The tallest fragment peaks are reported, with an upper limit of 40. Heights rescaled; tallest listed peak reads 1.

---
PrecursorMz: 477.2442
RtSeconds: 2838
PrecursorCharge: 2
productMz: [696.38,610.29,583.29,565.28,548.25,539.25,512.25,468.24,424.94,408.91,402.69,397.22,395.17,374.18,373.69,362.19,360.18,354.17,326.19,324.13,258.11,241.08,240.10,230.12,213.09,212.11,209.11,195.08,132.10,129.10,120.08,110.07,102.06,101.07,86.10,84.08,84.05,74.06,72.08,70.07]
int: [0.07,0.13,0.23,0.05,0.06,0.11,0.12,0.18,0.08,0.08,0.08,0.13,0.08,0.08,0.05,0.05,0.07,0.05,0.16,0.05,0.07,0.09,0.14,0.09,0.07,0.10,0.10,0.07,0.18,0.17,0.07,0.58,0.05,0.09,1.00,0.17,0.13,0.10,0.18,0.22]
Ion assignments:
* 84.05 = imm(E-H2O)
* 86.10 = imm(L/I)
* 101.07 = a_1
* 102.06 = imm(E)
* 110.07 = imm(H)
* 132.10 = y_1
* 209.11 = int(AH)
* 230.12 = a_2
* 240.10 = b_2-H2O
* 241.08 = b_2-NH3
* 258.11 = b_2
* 324.13 = int(DAH)
* 326.19 = y_3
* 354.17 = b_3-NH3
* 374.18 = b_7-H2O^2
* 395.17 = int(ADAH)
* 397.22 = y_4
* 402.69 = b_8-H2O^2
* 468.24 = parent-H2O^2
* 512.25 = y_5
* 539.25 = b_5-H2O
* 565.28 = y_6-H2O
* 583.29 = y_6
* 610.29 = b_6-H2O
* 696.38 = y_7
Candidate sequences:
1) QEIADAHGL, secure, 99%
PTMs: none
Chemical formula: C40H64N12O15
Explained intensity: 73%
Cleavages seen: 6 of 8
Protein: Amyloid-beta A4 precursor protein-binding family A member 3 (APBA3, O96018)
Order taken from the database: Q1-E2, H7-G8

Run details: The biological source of the sample is Homo sapiens. The sample: strain: HAP1; material: cultured cells; extract: HLA class I immunopeptides (W6/32 immunoprecipitation). No protease digestion was performed before the peptides were measured. These are HCD spectra acquired on Q Exactive HF.